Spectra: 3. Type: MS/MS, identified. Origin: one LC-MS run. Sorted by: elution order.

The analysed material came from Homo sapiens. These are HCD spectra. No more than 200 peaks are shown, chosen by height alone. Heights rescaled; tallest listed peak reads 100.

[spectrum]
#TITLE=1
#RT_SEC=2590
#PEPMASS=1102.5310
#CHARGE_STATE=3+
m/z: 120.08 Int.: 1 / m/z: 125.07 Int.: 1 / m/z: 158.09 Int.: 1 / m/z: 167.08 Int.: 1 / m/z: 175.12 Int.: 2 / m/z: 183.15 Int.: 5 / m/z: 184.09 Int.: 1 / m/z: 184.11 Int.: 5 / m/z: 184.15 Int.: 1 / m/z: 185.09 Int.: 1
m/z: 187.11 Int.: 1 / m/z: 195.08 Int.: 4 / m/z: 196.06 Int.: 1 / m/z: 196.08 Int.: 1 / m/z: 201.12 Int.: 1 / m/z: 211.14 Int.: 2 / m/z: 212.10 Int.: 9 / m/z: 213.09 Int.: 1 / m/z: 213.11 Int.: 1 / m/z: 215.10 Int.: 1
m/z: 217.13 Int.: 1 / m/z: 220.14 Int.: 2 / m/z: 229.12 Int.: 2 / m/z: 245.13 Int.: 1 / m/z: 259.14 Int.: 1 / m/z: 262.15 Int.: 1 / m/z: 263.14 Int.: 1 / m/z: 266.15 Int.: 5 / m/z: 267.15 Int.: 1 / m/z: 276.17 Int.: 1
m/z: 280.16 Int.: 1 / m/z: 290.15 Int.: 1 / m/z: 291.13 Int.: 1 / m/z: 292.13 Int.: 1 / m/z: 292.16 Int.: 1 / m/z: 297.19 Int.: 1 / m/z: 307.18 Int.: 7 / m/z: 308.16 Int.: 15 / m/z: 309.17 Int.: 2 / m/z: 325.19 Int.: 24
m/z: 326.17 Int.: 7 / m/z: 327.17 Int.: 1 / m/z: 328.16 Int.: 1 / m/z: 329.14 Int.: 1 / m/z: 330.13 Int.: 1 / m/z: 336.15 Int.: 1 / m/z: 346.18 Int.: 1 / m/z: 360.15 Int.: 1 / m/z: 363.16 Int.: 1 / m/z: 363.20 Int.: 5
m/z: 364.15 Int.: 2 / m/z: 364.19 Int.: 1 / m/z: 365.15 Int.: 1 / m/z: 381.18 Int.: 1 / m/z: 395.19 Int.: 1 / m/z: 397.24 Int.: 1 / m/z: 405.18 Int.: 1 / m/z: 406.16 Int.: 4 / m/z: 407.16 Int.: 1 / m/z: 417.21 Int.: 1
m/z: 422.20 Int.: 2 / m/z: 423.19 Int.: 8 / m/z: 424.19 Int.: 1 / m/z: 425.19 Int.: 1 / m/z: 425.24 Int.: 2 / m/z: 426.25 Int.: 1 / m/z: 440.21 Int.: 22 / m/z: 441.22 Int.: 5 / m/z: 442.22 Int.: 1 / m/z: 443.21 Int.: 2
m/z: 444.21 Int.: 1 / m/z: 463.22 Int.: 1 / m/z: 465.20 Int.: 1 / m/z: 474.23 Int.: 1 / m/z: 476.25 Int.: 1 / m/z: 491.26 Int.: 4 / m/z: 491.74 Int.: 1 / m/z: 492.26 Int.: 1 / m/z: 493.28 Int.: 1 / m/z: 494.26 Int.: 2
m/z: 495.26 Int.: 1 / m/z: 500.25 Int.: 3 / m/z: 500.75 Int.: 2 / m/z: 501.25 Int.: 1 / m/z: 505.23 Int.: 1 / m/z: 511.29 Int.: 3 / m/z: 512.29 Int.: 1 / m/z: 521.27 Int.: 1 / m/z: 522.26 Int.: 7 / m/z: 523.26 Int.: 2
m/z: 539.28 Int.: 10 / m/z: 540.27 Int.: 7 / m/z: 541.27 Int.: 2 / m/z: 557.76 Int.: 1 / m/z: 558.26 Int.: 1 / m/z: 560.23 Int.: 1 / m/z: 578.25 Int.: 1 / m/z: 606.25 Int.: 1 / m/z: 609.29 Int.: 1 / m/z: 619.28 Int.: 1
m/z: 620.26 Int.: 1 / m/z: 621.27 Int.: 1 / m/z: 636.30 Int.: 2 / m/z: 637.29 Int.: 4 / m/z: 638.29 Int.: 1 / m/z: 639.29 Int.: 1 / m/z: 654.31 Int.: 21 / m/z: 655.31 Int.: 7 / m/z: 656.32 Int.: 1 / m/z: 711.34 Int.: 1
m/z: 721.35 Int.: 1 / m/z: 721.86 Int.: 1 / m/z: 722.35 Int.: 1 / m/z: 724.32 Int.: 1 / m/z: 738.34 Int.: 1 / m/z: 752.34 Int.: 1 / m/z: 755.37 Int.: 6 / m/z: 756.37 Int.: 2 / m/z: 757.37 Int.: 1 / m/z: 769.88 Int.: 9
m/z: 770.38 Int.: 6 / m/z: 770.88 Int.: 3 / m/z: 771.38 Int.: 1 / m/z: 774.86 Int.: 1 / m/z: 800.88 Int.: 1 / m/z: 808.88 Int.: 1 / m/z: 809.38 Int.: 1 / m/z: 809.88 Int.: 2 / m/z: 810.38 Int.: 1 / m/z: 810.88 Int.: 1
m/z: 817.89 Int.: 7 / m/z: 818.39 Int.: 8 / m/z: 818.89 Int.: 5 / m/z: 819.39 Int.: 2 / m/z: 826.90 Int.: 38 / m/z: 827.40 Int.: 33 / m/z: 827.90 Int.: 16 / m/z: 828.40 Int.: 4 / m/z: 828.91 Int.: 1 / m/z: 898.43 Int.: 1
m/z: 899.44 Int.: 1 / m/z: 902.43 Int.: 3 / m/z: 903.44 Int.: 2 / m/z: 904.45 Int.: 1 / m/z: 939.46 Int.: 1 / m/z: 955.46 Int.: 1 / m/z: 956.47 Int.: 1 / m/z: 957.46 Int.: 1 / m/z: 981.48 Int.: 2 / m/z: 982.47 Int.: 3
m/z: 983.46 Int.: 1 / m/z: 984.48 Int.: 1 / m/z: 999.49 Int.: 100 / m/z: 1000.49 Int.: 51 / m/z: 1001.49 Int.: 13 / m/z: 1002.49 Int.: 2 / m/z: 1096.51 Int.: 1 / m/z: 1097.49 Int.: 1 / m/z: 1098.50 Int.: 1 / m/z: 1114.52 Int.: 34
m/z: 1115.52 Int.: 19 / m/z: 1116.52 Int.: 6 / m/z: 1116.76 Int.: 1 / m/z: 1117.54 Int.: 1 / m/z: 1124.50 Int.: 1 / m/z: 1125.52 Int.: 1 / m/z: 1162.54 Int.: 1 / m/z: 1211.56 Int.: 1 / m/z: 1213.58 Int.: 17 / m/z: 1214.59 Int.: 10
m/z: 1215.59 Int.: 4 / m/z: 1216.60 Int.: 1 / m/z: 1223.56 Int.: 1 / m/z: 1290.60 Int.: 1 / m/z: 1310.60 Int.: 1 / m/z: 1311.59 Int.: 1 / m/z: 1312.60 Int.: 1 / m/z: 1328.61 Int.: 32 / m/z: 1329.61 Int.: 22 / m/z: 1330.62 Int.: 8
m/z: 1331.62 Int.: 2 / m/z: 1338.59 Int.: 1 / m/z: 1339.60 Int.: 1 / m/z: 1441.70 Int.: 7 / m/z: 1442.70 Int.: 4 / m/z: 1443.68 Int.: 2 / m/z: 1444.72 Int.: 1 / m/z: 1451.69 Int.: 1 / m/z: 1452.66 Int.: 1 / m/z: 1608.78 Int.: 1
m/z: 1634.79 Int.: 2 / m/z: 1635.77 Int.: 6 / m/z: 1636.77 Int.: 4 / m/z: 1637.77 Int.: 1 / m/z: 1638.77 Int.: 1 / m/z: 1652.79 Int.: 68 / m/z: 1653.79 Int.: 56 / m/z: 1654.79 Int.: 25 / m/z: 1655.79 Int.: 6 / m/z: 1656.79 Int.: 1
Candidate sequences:
1. (+42.01)-ADFAVDPDQPLSAKRNPIDVDPFTYQSTR (prob. 90%)
PTMs: acetylation on the N-terminus | Explained intensity: 82% | Protein's organism: Homo sapiens
Fragment annotation:
120.08	imm F
158.09	y1-NH3
175.12	y1
183.15	internal-PL-CO
184.11	internal-NP-CO
184.15	internal-PL-CO iso1
185.09	internal-DP-CO
187.11	internal-VD-CO
201.12	internal-LS
211.14	internal-PL
212.10	internal-NP
213.09	internal-DP
213.11	internal-NP iso1
215.10	internal-VD
217.13	internal-PF-CO
229.12	internal-ID
245.13	internal-PF
259.14	y2-NH3
276.17	y2
325.19	internal-NPI
326.17	internal-PID
327.17	internal-PID iso1
330.13	internal-DVD
346.18	y3-NH3
360.15	internal-DPF
363.20	y3
425.24	internal-PIDV
426.25	internal-PIDV iso1
440.21	internal-NPID
441.22	internal-NPID iso1
442.22	internal-NPID iso2
443.21	internal-IDVD
444.21	internal-IDVD iso1
474.23	y4-NH3
491.26	y4
492.26	y4 iso1
500.25	y8^2+
500.75	y8^2+ iso1
501.25	y8^2+ iso2
557.76	y9^2+
558.26	y9^2+ iso1
636.30	y5-H2O
721.35	y12^2+
721.86	y12^2+ iso1
722.35	y12^2+ iso2
738.34	y6-NH3
755.37	y6
756.37	y6 iso1
757.37	y6 iso2
769.88	y13^2+
770.38	y13^2+ iso1
770.88	y13^2+ iso2
771.38	y13^2+ iso3
817.89	y14-H2O^2+
818.39	y14-NH3^2+
818.89	y14-NH3^2+ iso1
819.39	y14-NH3^2+ iso2
826.90	y14^2+
827.40	y14^2+ iso1
827.90	y14^2+ iso2
828.40	y14^2+ iso3
902.43	y7
903.44	y7 iso1
904.45	y7 iso2
981.48	y8-H2O
982.47	y8-NH3
983.46	y8-NH3 iso1
999.49	y8
1000.49	y8 iso1
1001.49	y8 iso2
1002.49	y8 iso3
1096.51	y9-H2O
1097.49	y9-NH3
1098.50	y9-NH3 iso1
1114.52	y9
1115.52	y9 iso1
1116.52	y9 iso2
1117.54	y9 iso3
1211.56	b11
1213.58	y10
1214.59	y10 iso1
1215.59	y10 iso2
1216.60	y10 iso3
1310.60	y11-H2O
1311.59	y11-NH3
1312.60	y11-NH3 iso1
1328.61	y11
1329.61	y11 iso1
1330.62	y11 iso2
1331.62	y11 iso3
1441.70	y12
1442.70	y12 iso1
1634.79	y14-H2O
1635.77	y14-NH3
1636.77	y14-NH3 iso1
1637.77	y14-NH3 iso2
1638.77	y14-NH3 iso3
1652.79	y14
1653.79	y14 iso1
1654.79	y14 iso2
1655.79	y14 iso3

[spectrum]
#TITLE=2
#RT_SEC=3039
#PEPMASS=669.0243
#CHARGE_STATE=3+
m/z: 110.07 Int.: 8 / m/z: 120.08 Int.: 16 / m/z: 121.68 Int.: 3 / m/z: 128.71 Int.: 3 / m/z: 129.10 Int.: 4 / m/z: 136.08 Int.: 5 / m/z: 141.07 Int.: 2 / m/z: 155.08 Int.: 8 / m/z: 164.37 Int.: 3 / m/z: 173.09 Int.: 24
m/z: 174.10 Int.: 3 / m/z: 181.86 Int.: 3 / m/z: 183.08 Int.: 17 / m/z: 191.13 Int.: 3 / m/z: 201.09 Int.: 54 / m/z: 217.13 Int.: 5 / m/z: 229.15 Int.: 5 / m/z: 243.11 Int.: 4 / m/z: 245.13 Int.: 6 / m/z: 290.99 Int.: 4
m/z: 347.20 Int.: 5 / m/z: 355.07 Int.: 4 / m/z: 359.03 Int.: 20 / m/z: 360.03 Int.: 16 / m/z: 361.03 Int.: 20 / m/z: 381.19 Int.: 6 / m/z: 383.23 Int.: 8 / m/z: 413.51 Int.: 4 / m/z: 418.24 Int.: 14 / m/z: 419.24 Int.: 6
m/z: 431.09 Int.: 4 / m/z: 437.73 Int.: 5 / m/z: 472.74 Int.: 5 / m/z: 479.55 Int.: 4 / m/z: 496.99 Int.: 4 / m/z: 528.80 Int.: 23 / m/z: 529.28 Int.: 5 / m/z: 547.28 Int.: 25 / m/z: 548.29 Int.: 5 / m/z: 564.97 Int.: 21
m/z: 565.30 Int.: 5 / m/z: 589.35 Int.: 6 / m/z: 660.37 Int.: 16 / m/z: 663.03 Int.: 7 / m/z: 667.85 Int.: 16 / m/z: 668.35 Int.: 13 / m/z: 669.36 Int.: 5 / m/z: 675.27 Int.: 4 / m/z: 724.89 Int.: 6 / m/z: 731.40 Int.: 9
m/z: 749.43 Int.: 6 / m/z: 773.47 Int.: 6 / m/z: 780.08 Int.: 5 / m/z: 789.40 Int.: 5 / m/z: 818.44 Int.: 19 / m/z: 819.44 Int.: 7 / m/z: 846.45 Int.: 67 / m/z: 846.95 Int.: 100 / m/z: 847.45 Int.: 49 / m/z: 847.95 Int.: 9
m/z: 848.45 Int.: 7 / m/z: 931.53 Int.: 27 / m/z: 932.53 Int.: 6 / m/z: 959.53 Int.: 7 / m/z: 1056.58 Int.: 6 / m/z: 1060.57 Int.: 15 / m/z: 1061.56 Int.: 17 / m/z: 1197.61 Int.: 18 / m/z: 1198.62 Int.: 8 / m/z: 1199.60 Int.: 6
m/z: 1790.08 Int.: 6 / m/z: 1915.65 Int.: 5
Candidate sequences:
1. EALPFIHHELSALEAATR (prob. 99%)
PTMs: none | Explained intensity: 63% | Protein's organism: Homo sapiens
Fragment annotation:
110.07	imm H
120.08	imm F
173.09	a2
174.10	a2 iso1
183.08	b2-H2O
201.09	b2
217.13	internal-PF-CO
245.13	internal-PF
347.20	y3
418.24	y4
419.24	y4 iso1
529.28	y5-H2O
547.28	y5
548.29	y5 iso1
660.37	y6
663.03	p-H2O^3+
731.40	y7
789.40	y14-NH3^2+
818.44	y8
846.45	y15^2+
846.95	y15^2+ iso1
847.45	y15^2+ iso2
847.95	y15^2+ iso3
931.53	y9
932.53	y9 iso1
1060.57	y10
1197.61	y11
1198.62	y11 iso1

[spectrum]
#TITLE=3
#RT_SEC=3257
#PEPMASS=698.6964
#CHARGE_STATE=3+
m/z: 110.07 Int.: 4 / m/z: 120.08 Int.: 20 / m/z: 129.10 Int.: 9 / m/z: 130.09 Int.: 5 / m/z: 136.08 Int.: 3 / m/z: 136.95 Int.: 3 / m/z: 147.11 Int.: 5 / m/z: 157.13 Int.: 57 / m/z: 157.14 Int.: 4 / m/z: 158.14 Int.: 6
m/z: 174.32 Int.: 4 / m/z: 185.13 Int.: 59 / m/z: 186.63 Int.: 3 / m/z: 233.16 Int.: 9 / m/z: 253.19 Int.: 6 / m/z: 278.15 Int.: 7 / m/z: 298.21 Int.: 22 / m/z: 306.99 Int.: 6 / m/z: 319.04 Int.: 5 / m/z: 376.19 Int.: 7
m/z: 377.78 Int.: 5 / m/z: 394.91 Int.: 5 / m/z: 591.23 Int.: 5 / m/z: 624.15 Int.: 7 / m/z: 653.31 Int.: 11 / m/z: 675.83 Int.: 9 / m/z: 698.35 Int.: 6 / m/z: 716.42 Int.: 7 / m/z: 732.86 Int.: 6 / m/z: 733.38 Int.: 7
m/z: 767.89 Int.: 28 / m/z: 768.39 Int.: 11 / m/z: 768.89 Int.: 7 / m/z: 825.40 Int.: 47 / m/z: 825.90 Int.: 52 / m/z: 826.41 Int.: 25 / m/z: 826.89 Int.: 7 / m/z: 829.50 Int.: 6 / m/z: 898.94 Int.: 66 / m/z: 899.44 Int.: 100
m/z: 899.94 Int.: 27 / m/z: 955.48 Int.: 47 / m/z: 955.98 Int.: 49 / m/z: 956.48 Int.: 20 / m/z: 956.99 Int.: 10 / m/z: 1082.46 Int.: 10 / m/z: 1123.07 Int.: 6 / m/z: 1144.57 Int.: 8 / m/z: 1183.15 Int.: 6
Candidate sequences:
1. ALLFDALLRPDTDFGGNMK (prob. 90%)
PTMs: none | Explained intensity: 82% | Protein's organism: Homo sapiens
Fragment annotation:
120.08	imm F
129.10	y1-H2O
130.09	y1-NH3
147.11	y1
157.13	a2
158.14	a2 iso1
185.13	b2
278.15	y2
298.21	b3
653.31	y6
675.83	y12^2+
767.89	y14^2+
768.39	y14^2+ iso1
768.89	y14^2+ iso2
825.40	y15^2+
825.90	y15^2+ iso1
826.41	y15^2+ iso2
898.94	y16^2+
899.44	y16^2+ iso1
899.94	y16^2+ iso2
955.48	y17^2+
955.98	y17^2+ iso1
956.48	y17^2+ iso2